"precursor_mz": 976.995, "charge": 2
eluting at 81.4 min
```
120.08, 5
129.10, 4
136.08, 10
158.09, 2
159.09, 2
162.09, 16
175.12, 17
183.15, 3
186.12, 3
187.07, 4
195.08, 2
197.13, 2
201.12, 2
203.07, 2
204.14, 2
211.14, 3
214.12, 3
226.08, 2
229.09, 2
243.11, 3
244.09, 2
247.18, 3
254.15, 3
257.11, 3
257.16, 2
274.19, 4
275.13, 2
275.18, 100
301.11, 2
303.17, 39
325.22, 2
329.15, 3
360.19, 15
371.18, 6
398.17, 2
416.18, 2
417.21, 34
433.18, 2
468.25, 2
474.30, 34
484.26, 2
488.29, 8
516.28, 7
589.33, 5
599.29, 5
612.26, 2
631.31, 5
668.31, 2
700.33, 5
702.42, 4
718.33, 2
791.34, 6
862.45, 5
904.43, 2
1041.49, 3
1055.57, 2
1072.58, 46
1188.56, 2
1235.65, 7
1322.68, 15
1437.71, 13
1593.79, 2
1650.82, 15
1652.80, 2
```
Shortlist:
1. [Delta:H(2)C(2)]-YLGGVDSYPLC[Carbamidomethyl]IDSIVR, probability 85%
Modifications: an acetaldehyde adduct on the N-terminus and carbamidomethylation on C11 | Matched intensity: 85% | Species: Treponema denticola | Observed mass: 1951.975 Da | Order taken from the database: Y1-L2, P9-L10, S14-I15
Annotated peaks: immonium Y 136.08 | y1-NH3 158.09 | a1 162.09 | y1 175.12 | internal-PL-CO 183.15 | internal-SI 201.12 | internal-DS 203.07 | internal-PL 211.14 | internal-GGV 214.12 | y2-NH3 257.16 | y2 274.19 | a2 275.18 | b2 303.17 | internal-GGVD 329.15 | b3 360.19 | internal-PLC[Carbamidomethyl] 371.18 | b4 417.21 | y4 474.30 | a5 488.29 | b5 516.28 | y5 589.33 | internal-PLC[Carbamidomethyl]ID 599.29 | b6 631.31 | b7-H2O 700.33 | y6 702.42 | b7 718.33 | y7 862.45 | y9-NH3 1055.57 | y9 1072.58 | y10 1235.65 | y11 1322.68 | y12 1437.71 | y14 1593.79 | y15 1650.82

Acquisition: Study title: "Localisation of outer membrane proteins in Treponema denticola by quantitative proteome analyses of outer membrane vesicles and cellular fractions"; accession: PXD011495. The sample was obtained from Treponema denticola ATCC 35405. Sample conditions: strain: ATCC 35405. Protein cleavage by trypsin. How were the spectra acquired? On Q Exactive, using HCD.